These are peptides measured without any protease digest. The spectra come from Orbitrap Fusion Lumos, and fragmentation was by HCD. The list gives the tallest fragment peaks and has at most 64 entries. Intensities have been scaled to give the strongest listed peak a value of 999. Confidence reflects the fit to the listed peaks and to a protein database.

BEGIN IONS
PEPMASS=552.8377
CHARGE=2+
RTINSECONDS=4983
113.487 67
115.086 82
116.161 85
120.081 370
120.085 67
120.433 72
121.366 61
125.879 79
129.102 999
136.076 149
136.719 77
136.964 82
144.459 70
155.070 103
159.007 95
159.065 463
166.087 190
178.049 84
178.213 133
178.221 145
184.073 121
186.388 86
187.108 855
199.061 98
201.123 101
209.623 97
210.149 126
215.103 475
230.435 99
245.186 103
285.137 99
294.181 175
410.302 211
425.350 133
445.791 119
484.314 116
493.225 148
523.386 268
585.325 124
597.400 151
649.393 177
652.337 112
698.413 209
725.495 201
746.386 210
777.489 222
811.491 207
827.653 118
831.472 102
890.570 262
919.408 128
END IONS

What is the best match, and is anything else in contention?
1. DVIKELLKF, 0.99

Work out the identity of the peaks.
120.081 -> imm F, 166.087 -> y1, 187.108 -> a2, 215.103 -> b2, 294.181 -> y2, 445.791 -> y7++, 484.314 -> int IKEL, 585.325 -> b5, 649.393 -> y5, 698.413 -> b6, 777.489 -> y6, 811.491 -> b7, 890.570 -> y7